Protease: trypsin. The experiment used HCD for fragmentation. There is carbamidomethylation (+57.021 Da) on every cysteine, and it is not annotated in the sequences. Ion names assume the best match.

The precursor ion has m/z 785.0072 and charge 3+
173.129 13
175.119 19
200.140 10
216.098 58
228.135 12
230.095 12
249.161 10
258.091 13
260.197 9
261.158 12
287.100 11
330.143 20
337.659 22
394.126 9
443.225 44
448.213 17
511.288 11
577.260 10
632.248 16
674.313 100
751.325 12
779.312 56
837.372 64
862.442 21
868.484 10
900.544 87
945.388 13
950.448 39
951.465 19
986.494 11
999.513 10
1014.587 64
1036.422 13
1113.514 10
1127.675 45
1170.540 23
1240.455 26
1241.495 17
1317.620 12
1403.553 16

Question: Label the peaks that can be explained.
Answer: y1 +R 175.119 | y4 +GTD 448.213 | y5 +E 577.260 | y6 +P 674.313 | y6²⁺ 337.659 | y7 +Y 837.372 | y8 +L 950.448 | y9 +Y 1113.514 | y10 +G 1170.540 | y11 +F 1317.620 | b5 632.248 | b6 +F 779.312 | b11 1403.553 | y4-NH3²⁺ 216.098 | internal PC-CO 230.095 | internal PC 258.091

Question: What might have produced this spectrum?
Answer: DRNDMFPCFGYLYPEGTDR
Conf.: almost certain, 99%
Another precursor seems to contribute: NTNLLNPTDITIIK, 2+, precursor 785.45. Ions: y2 260.197 | b3 330.143 | b4 443.225 | y8 900.544 | y9 1014.587